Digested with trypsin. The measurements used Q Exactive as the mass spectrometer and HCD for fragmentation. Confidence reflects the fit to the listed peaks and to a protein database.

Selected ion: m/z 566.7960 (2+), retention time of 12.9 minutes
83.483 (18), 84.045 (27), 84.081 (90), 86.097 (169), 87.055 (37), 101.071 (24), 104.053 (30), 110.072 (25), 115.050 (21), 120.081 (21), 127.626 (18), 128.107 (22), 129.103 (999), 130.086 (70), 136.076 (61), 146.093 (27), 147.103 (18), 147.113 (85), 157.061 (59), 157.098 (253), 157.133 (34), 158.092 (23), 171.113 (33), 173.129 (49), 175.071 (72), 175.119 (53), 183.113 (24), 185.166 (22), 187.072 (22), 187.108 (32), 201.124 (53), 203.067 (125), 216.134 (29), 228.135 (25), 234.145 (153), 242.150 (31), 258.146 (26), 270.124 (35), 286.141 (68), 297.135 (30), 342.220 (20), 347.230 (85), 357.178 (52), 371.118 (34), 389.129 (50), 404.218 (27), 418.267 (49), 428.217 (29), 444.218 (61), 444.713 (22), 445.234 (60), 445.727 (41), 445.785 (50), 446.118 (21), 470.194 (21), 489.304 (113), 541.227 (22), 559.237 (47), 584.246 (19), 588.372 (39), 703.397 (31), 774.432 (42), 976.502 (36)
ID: GVSDADVAAISK
Est. probability: 99%
PTMs: none | Molecular formula: C47H81N13O19 | Calculated monoisotopic mass: 1131.5772 Da | Error: +0.2 ppm | Bond coverage: 10 of 11 | Stretches of unproven order: G1-V2
Explained peaks:
83.483 18 none
84.045 27 none
84.081 90 immonium K-NH3
86.097 169 immonium L/I
87.055 37 none
101.071 24 none
104.053 30 none
110.072 25 none
115.050 21 none
120.081 21 none
127.626 18 none
128.107 22 none
129.103 999 a2
130.086 70 y1-NH3
136.076 61 none
146.093 27 none
147.103 18 none
147.113 85 y1
157.061 59 none
157.098 253 b2
157.133 34 none
158.092 23 none
171.113 33 internal-VA
173.129 49 internal-IS-CO
175.071 72 internal-SD-CO
175.119 53 none
183.113 24 internal-IS-H2O
185.166 22 none
187.072 22 internal-DA
187.108 32 internal-VS
201.124 53 internal-IS
203.067 125 internal-SD
216.134 29 a3
228.135 25 none
234.145 153 y2
242.150 31 internal-VAA
258.146 26 none
270.124 35 none
286.141 68 internal-ADV
297.135 30 none
342.220 20 none
347.230 85 y3
357.178 52 internal-ADVA
371.118 34 none
389.129 50 internal-SDAD
404.218 27 none
418.267 49 y4
428.217 29 none
444.218 61 none
444.713 22 none
445.234 60 y9²⁺
445.727 41 none
445.785 50 none
446.118 21 none
470.194 21 none
489.304 113 y5
541.227 22 none
559.237 47 none
584.246 19 none
588.372 39 y6
703.397 31 y7
774.432 42 y8
976.502 36 y10